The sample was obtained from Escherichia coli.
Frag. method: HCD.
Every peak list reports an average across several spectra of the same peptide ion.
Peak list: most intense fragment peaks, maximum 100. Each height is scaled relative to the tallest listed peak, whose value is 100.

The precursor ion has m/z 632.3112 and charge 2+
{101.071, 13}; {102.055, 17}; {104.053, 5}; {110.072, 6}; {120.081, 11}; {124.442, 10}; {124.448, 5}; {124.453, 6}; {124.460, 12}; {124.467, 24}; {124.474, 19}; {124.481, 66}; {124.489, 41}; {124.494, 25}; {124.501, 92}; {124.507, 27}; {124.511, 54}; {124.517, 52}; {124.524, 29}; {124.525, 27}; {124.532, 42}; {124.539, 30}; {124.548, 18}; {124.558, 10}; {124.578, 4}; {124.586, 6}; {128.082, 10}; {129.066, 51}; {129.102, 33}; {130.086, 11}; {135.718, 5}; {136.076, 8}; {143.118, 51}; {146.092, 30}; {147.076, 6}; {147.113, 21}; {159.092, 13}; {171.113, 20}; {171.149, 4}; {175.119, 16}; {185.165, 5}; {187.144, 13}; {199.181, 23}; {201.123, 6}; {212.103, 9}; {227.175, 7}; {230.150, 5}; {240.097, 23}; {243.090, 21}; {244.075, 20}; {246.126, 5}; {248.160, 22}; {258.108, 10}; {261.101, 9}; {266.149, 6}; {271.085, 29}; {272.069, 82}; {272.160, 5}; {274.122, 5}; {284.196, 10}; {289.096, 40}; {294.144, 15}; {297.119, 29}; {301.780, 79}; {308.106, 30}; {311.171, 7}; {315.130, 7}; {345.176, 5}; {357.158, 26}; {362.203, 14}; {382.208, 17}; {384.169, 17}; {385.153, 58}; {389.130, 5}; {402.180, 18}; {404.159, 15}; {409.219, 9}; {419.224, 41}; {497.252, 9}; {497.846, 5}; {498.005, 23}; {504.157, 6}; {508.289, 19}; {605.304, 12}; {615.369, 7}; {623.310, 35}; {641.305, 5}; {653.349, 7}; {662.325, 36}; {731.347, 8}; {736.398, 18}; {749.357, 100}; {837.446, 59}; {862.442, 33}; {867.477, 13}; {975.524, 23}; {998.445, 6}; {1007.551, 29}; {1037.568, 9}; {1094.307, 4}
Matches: {"QC[Carbamidomethyl]LISGWGNTK": "almost certain"}
Share of listed intensity explained: 33% | Order not shown by the fragments: Q1-C2
Marked peaks: y1 = 147.11, y2 = 248.16, y3 = 362.20, y4 = 419.22, y5 = 605.30, y6 = 662.33, y7 = 749.36, y8 = 862.44, y9 = 975.52, b2 = 289.10, b3 = 402.18, y1-H2O = 129.10, y1-NH3 = 130.09, y2-H2O = 230.15, y3-NH3 = 345.18, y7-H2O = 731.35, b2-H2O = 271.09, b2-NH3 = 272.07, b3-H2O = 384.17, b3-NH3 = 385.15, b4-H2O = 497.25, b6-H2O = 641.31, b9-H2O = 998.45, a1 = 101.07, a2 = 261.10, precursor-H2O 2+ = 623.31, immonium W = 159.09